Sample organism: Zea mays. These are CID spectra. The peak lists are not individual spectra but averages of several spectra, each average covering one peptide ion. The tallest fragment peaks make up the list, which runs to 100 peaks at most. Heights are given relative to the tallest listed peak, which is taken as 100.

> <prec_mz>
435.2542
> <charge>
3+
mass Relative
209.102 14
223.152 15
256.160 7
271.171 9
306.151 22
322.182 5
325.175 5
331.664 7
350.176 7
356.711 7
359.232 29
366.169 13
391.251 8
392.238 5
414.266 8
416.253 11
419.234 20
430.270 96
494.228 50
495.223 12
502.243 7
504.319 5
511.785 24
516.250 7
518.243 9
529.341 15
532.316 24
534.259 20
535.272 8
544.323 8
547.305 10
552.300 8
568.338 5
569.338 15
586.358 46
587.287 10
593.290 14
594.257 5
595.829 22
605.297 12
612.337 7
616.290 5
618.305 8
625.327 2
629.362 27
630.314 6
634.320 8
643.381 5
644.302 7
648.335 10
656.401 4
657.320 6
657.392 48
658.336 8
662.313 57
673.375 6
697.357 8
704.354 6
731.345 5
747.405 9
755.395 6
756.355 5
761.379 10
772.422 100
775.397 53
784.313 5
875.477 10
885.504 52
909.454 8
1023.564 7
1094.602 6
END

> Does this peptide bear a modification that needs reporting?
No, none.

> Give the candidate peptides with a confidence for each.
LPAHIDAGVAALR
Certainty: 0.99

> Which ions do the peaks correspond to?
772.422 [y8]; 430.270 [y4]; 775.397 [b8]; 885.504 [y9]; 657.392 [y7]; 586.358 [y6]; 359.232 [y3]; 532.316 [b5]; 511.785 [y10(2+)]; 306.151 [int(PAH)]; 595.829 [y12(2+)]; 534.259 [int(PAHID)]; 419.234 [b4]; 569.338 [y6-NH3]; 529.341 [y5]; 209.102 [int(AH)]; 366.169 [int(HID)]; 605.297 [int(PAHIDA)]; 547.305 [y11(2+)]; 747.405 [a8]; 271.171 [y2-NH3]; 535.272 [int(PAHID) M+1]; 256.160 [int(AAL)]; 755.395 [y8-NH3]; 504.319 [a5]; 322.182 [int(AHI)]

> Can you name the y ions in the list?
y3, y4, y5, y6, y7, y8, y9, y10, y11 and y12.

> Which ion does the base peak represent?
m/z 772.422 is y8: the last 8 residues (DAGVAALR), charge 1+.

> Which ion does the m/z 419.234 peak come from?
That peak, m/z 419.234, is b4: the first 4 residues (LPAH), charge 1+.